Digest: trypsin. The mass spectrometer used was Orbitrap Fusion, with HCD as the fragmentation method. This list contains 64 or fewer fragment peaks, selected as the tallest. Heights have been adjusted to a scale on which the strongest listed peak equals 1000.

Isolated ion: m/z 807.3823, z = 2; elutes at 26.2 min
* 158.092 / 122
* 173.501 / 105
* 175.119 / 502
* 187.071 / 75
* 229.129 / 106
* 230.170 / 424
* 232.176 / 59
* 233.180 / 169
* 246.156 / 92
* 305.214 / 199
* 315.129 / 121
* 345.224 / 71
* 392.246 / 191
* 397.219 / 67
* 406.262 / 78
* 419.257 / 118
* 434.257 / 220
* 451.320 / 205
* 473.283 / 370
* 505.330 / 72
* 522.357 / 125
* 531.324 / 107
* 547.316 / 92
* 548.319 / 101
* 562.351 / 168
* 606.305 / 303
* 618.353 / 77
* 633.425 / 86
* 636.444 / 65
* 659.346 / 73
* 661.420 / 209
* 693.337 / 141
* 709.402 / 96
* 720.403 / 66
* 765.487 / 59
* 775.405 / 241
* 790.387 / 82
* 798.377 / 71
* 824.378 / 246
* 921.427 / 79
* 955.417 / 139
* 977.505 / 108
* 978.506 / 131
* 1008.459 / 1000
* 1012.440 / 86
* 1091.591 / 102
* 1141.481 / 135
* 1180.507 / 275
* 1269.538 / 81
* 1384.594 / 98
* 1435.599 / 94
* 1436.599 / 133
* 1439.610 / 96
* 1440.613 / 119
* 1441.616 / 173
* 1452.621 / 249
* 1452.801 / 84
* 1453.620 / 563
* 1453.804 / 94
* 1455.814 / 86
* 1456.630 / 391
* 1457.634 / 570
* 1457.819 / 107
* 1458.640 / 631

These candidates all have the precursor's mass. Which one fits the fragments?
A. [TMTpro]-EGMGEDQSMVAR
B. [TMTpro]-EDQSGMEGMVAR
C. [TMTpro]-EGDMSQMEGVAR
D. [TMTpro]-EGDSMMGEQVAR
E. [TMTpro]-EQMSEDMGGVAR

(D)
b and y ions that find a matching peak: 6 for A, 6 for B, 10 for C, 17 for D and 7 for E.

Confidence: 0.99
Annotated peaks:
  175.12 y1
  246.16 y2
  345.22 y3
  473.28 y4
  659.35 y6
  790.39 y7
  921.43 y8
  1008.46 y9
  1180.51 y11
  434.26 b1
  606.31 b3
  693.34 b4
  824.38 b5
  955.42 b6
  1012.44 b7
  1141.48 b8
  1269.54 b9
  158.09 y1-NH3
  229.13 y2-NH3
  406.26 a1
  798.38 precursor-H2O^2
  315.13 int. GEQ
  305.21 intact tag